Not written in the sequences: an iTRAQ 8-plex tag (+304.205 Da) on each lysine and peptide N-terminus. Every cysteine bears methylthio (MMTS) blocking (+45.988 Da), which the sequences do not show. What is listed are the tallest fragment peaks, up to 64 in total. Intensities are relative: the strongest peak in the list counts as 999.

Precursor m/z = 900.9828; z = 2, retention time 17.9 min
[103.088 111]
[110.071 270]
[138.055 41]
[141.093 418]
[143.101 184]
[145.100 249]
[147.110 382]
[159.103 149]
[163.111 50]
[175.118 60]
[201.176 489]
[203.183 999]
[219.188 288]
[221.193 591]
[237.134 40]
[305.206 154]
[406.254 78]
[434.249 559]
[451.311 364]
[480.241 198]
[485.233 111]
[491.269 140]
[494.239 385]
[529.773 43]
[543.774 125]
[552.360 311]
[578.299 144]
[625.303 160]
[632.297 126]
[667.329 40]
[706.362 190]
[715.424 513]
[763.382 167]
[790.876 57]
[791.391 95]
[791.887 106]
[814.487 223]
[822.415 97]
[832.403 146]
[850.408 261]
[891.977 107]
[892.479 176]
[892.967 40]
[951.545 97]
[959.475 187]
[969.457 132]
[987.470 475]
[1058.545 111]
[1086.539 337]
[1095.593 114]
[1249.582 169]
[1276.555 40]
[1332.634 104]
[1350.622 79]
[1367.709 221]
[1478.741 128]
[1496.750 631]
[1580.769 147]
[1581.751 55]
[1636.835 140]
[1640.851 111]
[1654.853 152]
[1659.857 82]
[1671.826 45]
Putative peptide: EGSQGSHVYTK
ID confidence: high, 99%
Competing matches: nothing close
PTMs: only the fixed ones; Calculated monoisotopic mass: 1799.9627 Da; Share of listed intensity explained: 51%; Backbone bonds with an ion: 10 of 10; Protein: Alpha-2-macroglobulin (A2M, Q7SIH1); Taxon: Bos taurus; Neutral mass: 1799.951 Da
Ions assigned: 451.311 is y1, 552.360 is y2, 715.424 is y3, 814.487 is y4, 951.545 is y5, 1095.593 is y7, 1367.709 is y10, 434.249 is b1, 491.269 is b2, 578.299 is b3, 706.362 is b4, 763.382 is b5, 850.408 is b6, 987.470 is b7, 494.239 is b7^2, 1086.539 is b8, 543.774 is b8^2, 1249.582 is b9, 625.303 is b9^2, 1350.622 is b10, 832.403 is b6-H2O, 969.457 is b7-H2O, 485.233 is b7-H2O^2, 1332.634 is b10-H2O, 406.254 is a1, 822.415 is a6, 959.475 is a7, 1058.545 is a8, 891.977 is precursor-H2O^2, 892.479 is precursor-NH3^2, 237.134 is HV internal, 110.071 is imm(H)

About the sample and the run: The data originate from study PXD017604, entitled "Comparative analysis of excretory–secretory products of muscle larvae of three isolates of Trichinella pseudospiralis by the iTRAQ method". The biological source of the sample is Trichinella pseudospiralis. The sample: material: excretory-secretory products of muscle larvae; time: muscle larva stage; isolates mixed: USA, Australia, Russia (2 channels each). The digest was prepared with trypsin. The instrument in this experiment was Q Exactive.